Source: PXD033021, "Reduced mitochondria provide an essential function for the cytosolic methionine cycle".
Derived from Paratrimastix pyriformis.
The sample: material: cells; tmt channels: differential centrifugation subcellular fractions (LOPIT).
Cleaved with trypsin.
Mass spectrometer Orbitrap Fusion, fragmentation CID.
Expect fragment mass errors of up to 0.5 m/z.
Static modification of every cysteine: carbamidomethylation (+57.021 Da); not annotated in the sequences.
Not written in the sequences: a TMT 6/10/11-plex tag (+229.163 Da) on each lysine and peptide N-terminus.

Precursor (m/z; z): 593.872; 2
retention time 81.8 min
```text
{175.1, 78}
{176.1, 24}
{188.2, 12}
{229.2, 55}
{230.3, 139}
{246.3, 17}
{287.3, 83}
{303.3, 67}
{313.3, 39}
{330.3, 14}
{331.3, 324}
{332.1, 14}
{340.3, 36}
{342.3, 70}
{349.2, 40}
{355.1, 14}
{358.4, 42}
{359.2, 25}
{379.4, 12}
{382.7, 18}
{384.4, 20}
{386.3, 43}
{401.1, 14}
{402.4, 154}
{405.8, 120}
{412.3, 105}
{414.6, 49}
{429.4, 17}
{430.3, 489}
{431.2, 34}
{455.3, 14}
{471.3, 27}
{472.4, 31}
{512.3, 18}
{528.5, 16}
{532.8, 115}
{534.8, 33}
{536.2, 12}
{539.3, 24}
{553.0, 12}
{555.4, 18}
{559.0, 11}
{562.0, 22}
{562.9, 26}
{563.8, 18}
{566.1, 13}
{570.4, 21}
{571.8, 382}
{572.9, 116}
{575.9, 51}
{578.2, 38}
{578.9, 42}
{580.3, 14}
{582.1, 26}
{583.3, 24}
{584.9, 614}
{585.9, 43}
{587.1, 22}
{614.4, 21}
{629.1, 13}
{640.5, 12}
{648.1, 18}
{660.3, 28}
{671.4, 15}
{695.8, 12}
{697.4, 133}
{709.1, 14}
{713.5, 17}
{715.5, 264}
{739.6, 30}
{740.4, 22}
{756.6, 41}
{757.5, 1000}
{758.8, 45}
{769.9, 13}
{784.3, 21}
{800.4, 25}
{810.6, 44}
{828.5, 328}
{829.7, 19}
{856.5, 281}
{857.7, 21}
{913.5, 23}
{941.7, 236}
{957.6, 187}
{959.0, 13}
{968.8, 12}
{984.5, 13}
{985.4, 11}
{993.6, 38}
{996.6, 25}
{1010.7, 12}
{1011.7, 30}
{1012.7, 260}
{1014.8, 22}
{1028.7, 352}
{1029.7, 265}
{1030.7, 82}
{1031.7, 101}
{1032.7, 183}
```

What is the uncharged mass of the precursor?
1185.729 Da [(m/z − 1.00728) × 2].

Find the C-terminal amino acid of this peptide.
R = arginine.

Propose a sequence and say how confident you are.
TVPSTILAR - high, 99%

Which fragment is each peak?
{"175.1": "y1", "229.2": "y2-NH3", "287.3": "y5^2", "303.3": "a1", "331.3": "b1", "342.3": "y3-NH3", "359.2": "y3", "402.4": "a2", "412.3": "b2-H2O", "430.3": "b2", "431.2": "b2 iso1", "472.4": "y4", "584.9": "p-H2O^2", "614.4": "b4", "697.4": "b5-H2O", "715.5": "b5", "739.6": "y7-H2O", "757.5": "y7", "828.5": "b6", "829.7": "b6 iso1", "856.5": "y8", "857.7": "y8 iso1", "941.7": "b7", "1012.7": "b8"}

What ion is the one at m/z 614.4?
m/z: 614.4 | Ion: b4 | Description: the first 4 residues (TVPS), charge 1+

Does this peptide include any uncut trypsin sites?
The peptide contains none.

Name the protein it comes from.
Transmembrane protein 43 (PAPYR_4636, A0ABQ8UJD6), residues 184 to 192; number of other genes with the same peptide: 1.